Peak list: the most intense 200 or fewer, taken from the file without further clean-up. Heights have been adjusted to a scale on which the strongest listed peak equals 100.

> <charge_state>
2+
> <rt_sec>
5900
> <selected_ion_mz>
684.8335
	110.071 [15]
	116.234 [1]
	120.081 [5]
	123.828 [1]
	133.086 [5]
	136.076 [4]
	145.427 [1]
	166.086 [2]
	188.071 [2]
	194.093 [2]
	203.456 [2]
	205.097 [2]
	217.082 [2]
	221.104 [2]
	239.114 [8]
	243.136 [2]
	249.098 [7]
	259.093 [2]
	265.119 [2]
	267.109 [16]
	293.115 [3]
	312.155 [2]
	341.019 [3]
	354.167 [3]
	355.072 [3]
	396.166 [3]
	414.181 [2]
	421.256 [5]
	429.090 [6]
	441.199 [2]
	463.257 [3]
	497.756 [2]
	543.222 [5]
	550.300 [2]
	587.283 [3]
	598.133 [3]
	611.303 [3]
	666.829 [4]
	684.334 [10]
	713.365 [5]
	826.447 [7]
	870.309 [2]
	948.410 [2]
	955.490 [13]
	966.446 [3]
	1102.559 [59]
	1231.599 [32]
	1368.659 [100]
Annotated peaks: 166.086 y1 +F, 421.256 y3 +VR, 550.300 y4 +E, 713.365 y5 +Y, 826.447 y6 +L, 955.490 y7 +E, 1102.559 y8 +F, 1231.599 y9 +E, 267.109 b2 +HE, 414.181 b3 +F, 543.222 b4 +E, 948.410 b7 +LYE, 249.098 b2-H2O, 396.166 b3-H2O, 239.114 a2, 1368.659 p, 243.136 internal-EL, 265.119 internal-YE-CO, 293.115 internal-YE, 110.071 imm H, 120.081 imm F, 136.076 imm Y
Top candidate: HEFELYEVRF
Match confidence: 99%
Lower-ranked matches: none
PTMs: none | Elemental formula: C65H89N15O18 | Calculated mass: 1367.6510 Da | Mass error: +1.1 ppm | Explained intensity: 80% | Backbone bonds with an ion: 8 of 9 | Observed mass: 1367.652 Da

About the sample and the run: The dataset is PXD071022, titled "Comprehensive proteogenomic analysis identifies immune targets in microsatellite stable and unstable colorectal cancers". Sample source (organism): Homo sapiens. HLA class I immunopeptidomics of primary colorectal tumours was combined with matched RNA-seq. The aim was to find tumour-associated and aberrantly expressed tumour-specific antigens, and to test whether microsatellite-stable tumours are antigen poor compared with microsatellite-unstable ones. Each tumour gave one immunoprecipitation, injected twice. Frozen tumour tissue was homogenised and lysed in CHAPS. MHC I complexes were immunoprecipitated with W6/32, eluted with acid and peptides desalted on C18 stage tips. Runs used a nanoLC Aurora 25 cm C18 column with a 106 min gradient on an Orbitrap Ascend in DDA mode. Conditions of this sample: material: primary tumor tissue (large intestine); clinical group: colorectal adenocarcinoma; extract: HLA class I peptides (W6/32 immunoprecipitation). There was no protease digestion in this experiment. The experiment used Orbitrap Ascend as its mass spectrometer.